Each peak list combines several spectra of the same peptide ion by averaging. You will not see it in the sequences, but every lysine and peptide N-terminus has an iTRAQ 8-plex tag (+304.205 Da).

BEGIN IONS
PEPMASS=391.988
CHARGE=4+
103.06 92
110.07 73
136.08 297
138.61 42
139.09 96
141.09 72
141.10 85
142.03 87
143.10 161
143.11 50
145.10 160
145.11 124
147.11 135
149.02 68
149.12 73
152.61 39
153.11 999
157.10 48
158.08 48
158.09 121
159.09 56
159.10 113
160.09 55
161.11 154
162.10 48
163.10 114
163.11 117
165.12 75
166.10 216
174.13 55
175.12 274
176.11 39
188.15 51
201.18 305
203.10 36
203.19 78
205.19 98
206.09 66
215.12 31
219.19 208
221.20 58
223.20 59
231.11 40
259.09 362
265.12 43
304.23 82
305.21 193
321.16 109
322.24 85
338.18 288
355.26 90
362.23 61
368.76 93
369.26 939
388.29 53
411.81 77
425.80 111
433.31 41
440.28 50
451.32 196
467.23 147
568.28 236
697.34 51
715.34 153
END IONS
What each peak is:
y(1): 175.12
y(2): 338.18
y(3): 467.23
y(4): 568.28
y(5): 715.34
b(1)^2: 369.26
b(2)^2: 425.80
y(1)-NH3: 158.09
y(2)-NH3: 321.16
y(5)-H2O: 697.34
immonium Y: 136.08
whole tag: 305.21
Peptide: KIFTEYR
Assignment confidence: 99%
Chemical formula: C59[13C]14H117N17[15N]2O18 | Matched intensity: 34% | Bonds covered: 6 of 6 | Species: Escherichia coli

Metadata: Sample organism: Escherichia coli. For these spectra the fragmentation method was HCD.